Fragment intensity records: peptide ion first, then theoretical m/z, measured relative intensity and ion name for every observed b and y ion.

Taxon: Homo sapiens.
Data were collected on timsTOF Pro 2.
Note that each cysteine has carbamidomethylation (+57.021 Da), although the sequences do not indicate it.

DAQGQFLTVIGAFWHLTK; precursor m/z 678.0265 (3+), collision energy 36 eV
(361.245;40.8) = y3
(372.151;52.1) = b4
(498.303;62.7) = y4
(536.801;68.3) = y9²⁺
(636.859;73.2) = y11²⁺
(647.278;14.1) = b6
(684.383;52.1) = y5
(693.401;80.3) = y12²⁺
(830.964;100.0) = y14²⁺
(831.451;26.0) = y6
(859.475;39.4) = y15²⁺
(861.410;26.0) = b8
(902.488;45.8) = y7
(943.483;38.0) = b17²⁺
(959.510;62.0) = y8
(960.479;35.2) = b9
(1072.594;38.0) = y9
(1073.563;25.3) = b10
(1171.662;26.0) = y10
(1272.710;58.4) = y11

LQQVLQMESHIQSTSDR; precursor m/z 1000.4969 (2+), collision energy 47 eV
(242.150;76.3) = b2
(370.208;58.7) = b3
(469.277;100.0) = b4
(478.226;54.6) = y4
(565.258;91.7) = y5
(582.361;63.9) = b5
(693.316;61.9) = y6
(710.420;67.0) = b6
(806.400;21.7) = y7
(841.460;58.7) = b7
(943.459;53.6) = y8
(970.503;58.7) = b8
(1030.491;76.3) = y9
(1159.534;88.7) = y10
(1290.574;69.1) = y11
(1418.633;85.5) = y12

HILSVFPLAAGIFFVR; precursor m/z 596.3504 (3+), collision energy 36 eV
(349.205;100.0) = b6²⁺
(397.732;59.8) = b7²⁺
(421.256;68.0) = y3
(550.335;42.3) = b5
(553.821;14.5) = b11²⁺
(568.324;23.1) = y4
(610.364;26.1) = b12²⁺
(681.408;48.7) = y5
(697.403;82.9) = b6
(738.430;14.5) = y6
(794.456;19.7) = b7
(809.467;4.7) = y7
(880.504;20.5) = y8
(907.540;32.5) = b8
(978.577;19.7) = b9
(993.588;40.6) = y9
(1090.641;3.8) = y10

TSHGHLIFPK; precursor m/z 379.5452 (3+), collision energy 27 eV
(244.166;84.9) = y2
(373.701;48.7) = b7²⁺
(377.734;70.4) = y6²⁺
(383.167;35.5) = b4
(391.234;100.0) = y3
(474.774;44.1) = y8²⁺
(504.318;39.5) = y4
(518.290;61.9) = y9²⁺
(520.226;77.0) = b5
(617.402;45.4) = y5
(633.310;54.0) = b6
(746.394;38.8) = b7
(754.461;61.9) = y6
(811.482;31.6) = y7
(893.463;46.7) = b8

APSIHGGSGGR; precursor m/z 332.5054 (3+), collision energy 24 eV
(232.140;38.8) = y2
(282.150;50.3) = b6²⁺
(314.152;26.0) = y7²⁺
(370.694;24.5) = y8²⁺
(376.194;29.7) = y4
(414.210;23.9) = y9²⁺
(433.215;20.6) = y5
(462.736;39.1) = y10²⁺
(490.237;100.0) = y6
(627.296;34.3) = y7
(740.380;19.1) = y8
(827.412;11.8) = y9

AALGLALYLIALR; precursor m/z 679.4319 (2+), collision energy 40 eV
(426.271;65.1) = b5
(472.324;96.6) = y4
(497.308;56.4) = b6
(585.408;45.0) = y5
(610.392;36.2) = b7
(748.472;98.0) = y6
(861.556;47.7) = y7
(932.593;100.0) = y8
(1045.677;47.0) = y9
(1102.698;47.0) = y10
(1215.782;53.0) = y11

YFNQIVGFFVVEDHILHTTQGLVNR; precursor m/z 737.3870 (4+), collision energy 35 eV
(145.085;9.8) = y2²⁺
(513.278;100.0) = y9²⁺
(816.926;88.2) = y14²⁺
(888.490;86.3) = y8
(915.995;70.6) = y16²⁺
(1091.574;83.3) = y19²⁺
(1138.633;66.7) = y10
(1141.108;97.1) = y20²⁺

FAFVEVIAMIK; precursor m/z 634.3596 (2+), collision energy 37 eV
(462.274;70.0) = y4
(674.427;38.2) = y6
(803.470;64.6) = y7
(902.538;64.6) = y8
(1049.606;42.7) = y9
(1120.643;60.9) = y10
(1121.606;100.0) = b10

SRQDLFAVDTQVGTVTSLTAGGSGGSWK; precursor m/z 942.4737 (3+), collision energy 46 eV
(333.192;54.1) = y2
(372.199;44.0) = b3
(409.711;72.9) = b7²⁺
(420.224;35.8) = y3
(459.246;23.9) = b8²⁺
(477.246;39.0) = y4
(487.226;44.7) = b4
(516.759;77.3) = b9²⁺
(534.267;39.6) = y5
(567.283;64.8) = b10²⁺
(600.310;73.6) = b5
(621.299;51.6) = y6
(631.312;67.9) = b11²⁺
(678.321;39.6) = y7
(680.846;71.0) = b12²⁺
(709.357;64.8) = b13²⁺
(735.342;69.2) = y8
(747.378;44.7) = b6
(806.379;58.5) = y9
(809.415;53.5) = b15²⁺
(818.416;74.2) = b7
(859.939;50.3) = b16²⁺
(897.455;52.2) = y19²⁺
(907.427;57.9) = y10
(917.484;71.0) = b8
(959.997;42.1) = b18²⁺
(1010.521;64.2) = b19²⁺
(1020.511;42.8) = y11
(1032.511;23.9) = b9
(1107.543;100.0) = y12
(1133.559;32.7) = b10
(1208.591;76.1) = y13
(1261.617;42.8) = b11
(1307.659;41.5) = y14
(1360.686;36.5) = b12
(1408.707;27.1) = y15
(1465.728;57.2) = y16
(1564.797;39.0) = y17

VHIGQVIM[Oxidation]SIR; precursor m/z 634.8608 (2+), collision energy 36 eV
(237.135;41.7) = b2
(288.203;5.7) = y2
(350.219;39.3) = b3
(375.235;10.1) = y3
(407.240;24.7) = b4
(522.270;17.0) = y4
(535.299;39.6) = b5
(634.367;11.0) = b6
(635.354;78.6) = y5
(734.423;28.0) = y6
(747.451;24.7) = b7
(862.482;30.3) = y7
(894.487;17.3) = b8
(919.503;41.4) = y8
(981.519;18.2) = b9
(1032.587;100.0) = y9
(1094.603;10.7) = b10

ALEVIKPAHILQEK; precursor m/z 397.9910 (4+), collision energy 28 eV
(404.214;53.0) = y3
(517.298;69.6) = y4
(532.317;100.0) = y9²⁺
(838.478;60.9) = y7
(935.531;53.0) = y8

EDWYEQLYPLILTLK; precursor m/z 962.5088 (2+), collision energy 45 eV
(260.197;23.6) = y2
(361.245;23.4) = y3
(431.156;18.2) = b3
(474.329;22.4) = y4
(587.413;28.3) = y5
(594.219;19.3) = b4
(700.497;19.5) = y6
(723.262;27.5) = b5
(797.549;100.0) = y7
(851.321;43.7) = b6
(960.613;67.3) = y8
(964.405;32.9) = b7
(1073.697;20.3) = y9
(1127.468;16.7) = b8
(1201.755;31.1) = y10
(1224.521;13.9) = b9
(1330.798;12.6) = y11
(1493.861;20.6) = y12
(1563.773;11.3) = b12

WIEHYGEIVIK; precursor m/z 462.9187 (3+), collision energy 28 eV
(260.197;74.4) = y2
(411.242;11.6) = y7²⁺
(429.213;39.5) = b3
(472.349;71.3) = y4
(479.771;72.9) = y8²⁺
(544.293;100.0) = y9²⁺
(566.272;87.6) = b4
(600.835;70.6) = y10²⁺
(601.392;37.2) = y5
(658.413;97.7) = y6
(729.336;75.2) = b5
(821.477;62.0) = y7
(915.400;63.6) = b7
(958.536;74.4) = y8
(1028.484;40.3) = b8
(1087.578;44.2) = y9
(1127.552;31.8) = b9

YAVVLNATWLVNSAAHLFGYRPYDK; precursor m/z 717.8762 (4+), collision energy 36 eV
(235.108;20.1) = b2
(334.176;26.9) = b3
(425.203;15.2) = y3
(433.245;25.9) = b4
(522.256;20.9) = y4
(546.329;24.8) = b5
(579.801;32.2) = y9²⁺
(648.330;28.9) = y10²⁺
(660.372;12.1) = b6
(678.357;11.5) = y5
(683.849;17.7) = y11²⁺
(719.367;15.0) = y12²⁺
(731.409;18.1) = b7
(762.883;23.0) = y13²⁺
(819.905;45.8) = y14²⁺
(832.456;11.1) = b8
(841.420;15.6) = y6
(869.439;100.0) = y15²⁺
(898.442;19.3) = y7
(912.494;15.8) = b17²⁺
(925.981;51.3) = y16²⁺
(1018.536;6.8) = b9
(1019.021;14.6) = y17²⁺
(1045.510;8.4) = y8
(1069.545;19.5) = y18²⁺
(1105.063;14.2) = y19²⁺
(1158.594;19.1) = y9
(1162.085;12.5) = y20²⁺
(1218.627;9.4) = y21²⁺
(1295.653;15.6) = y10
(1437.727;11.3) = y12
(1524.759;9.9) = y13